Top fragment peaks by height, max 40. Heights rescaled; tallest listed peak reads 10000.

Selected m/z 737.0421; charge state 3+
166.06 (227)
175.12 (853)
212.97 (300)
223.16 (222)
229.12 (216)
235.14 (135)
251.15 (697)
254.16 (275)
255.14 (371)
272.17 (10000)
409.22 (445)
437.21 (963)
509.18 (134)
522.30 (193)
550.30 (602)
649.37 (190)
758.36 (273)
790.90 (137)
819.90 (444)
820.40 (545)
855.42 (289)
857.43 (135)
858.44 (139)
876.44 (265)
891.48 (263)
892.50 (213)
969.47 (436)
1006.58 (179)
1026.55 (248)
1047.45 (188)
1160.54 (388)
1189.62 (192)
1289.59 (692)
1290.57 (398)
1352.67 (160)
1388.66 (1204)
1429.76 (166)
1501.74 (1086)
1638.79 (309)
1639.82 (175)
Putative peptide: DPEC(pam)ARLLPALC(pam)DVLADPR
Confidence: very likely
Chemical formula: C94H157N27O30S2; Precursor error: +0.6 ppm; Matched intensity: 55%; Bond coverage: 5 of 18; From protein: BRCA1 associated ATM activator 1 (BRAT1, F1N1C8); Species: Bos taurus
Identified fragments:
175.12 y1+
272.17 y2+
969.47 b8+
1638.79 b14+
819.90 b14++
876.44 b15++
254.16 y2-H2O+
255.14 y2-NH3+
820.40 b14++ isotope

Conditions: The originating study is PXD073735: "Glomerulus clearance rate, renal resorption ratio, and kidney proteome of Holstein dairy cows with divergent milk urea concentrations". Origin (species): Bos taurus. Conditions of this sample: strain: German Holstein; material: kidney cortex and medulla; medium: total mixed ration, 15% crude protein. Protein digestion was performed with trypsin. Which instrument? Q Exactive HF.